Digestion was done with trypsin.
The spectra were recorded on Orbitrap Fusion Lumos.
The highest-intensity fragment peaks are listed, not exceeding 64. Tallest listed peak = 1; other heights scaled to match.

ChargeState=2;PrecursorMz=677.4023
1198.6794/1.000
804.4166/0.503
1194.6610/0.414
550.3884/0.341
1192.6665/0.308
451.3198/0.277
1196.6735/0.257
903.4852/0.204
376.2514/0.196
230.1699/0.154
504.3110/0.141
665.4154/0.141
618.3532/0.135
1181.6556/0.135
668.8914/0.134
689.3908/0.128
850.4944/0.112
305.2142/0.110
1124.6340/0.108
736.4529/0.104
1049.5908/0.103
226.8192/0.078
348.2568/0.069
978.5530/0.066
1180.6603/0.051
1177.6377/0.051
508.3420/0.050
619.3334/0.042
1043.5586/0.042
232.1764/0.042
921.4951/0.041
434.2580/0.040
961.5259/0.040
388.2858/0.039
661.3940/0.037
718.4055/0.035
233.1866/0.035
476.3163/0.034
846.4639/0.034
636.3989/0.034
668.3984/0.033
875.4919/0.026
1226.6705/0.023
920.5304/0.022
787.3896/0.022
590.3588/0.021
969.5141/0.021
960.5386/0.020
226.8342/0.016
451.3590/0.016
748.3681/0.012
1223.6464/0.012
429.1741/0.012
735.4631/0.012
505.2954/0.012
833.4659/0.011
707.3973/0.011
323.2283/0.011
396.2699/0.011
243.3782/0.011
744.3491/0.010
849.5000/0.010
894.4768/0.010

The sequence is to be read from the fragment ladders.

At charge 2+, a precursor m/z of 677.4023 gives a neutral mass of 1352.790 Da.

Take water plus a proton (19.018) as the start and read the y series from the C-terminus:
y1 451.3198: +432.3020 = K(+304.21)
y2 550.3884: +99.0686 = V
y3 665.4154: +115.0270 = D
y4 736.4529: +71.0375 = A
y5 850.4944: +114.0415 = N
y6 978.5530: +128.0586 = Q
Delta mass, final y ion to intact peptide (MH+): 375.24 = A with the terminal +304.21

b ions, from the N-terminus, starting at a proton (1.007):
b1 376.2514: +375.2441 = A with the terminal +304.21
b2 504.3110: +128.0596 = Q
b3 618.3532: +114.0422 = N
b4 689.3908: +71.0376 = A
b5 804.4166: +115.0258 = D
b6 903.4852: +99.0686 = V
How far from the last b ion to MH+ minus water? 432.30 = K(+304.21)

The peptide in the match is (+304.21)-AQNADVK(+304.21), at 1352.791 Da by calculation.

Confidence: confident
Ions assigned:
- y1 +K(+304.21), 451.3198
- y2 +V, 550.3884
- y3 +D, 665.4154
- y4 +A, 736.4529
- y5 +N, 850.4944
- y6 +Q, 978.5530
- b1 +(+304.21)-A, 376.2514
- b2 +Q, 504.3110
- b3 +N, 618.3532
- b4 +A, 689.3908
- b5 +D, 804.4166
- b6 +V, 903.4852
- y5-NH3, 833.4659
- y6-H2O, 960.5386
- y6-NH3, 961.5259
- b5-NH3, 787.3896
- a1, 348.2568
- a2, 476.3163
- a3, 590.3588
- a4, 661.3940
- a6, 875.4919
- p-H2O^2, 668.3984
- p-NH3^2, 668.8914
- int QNAD, 429.1741
- tag ion, 305.2142
Likely also present: (+304.21)-EANVQGK(+304.21), 2+, precursor 677.40. Ions: b2 505.2954, y2 508.3420, b3 619.3334, y3 636.3989, b4 718.4055, y4 735.4631, b5 846.4639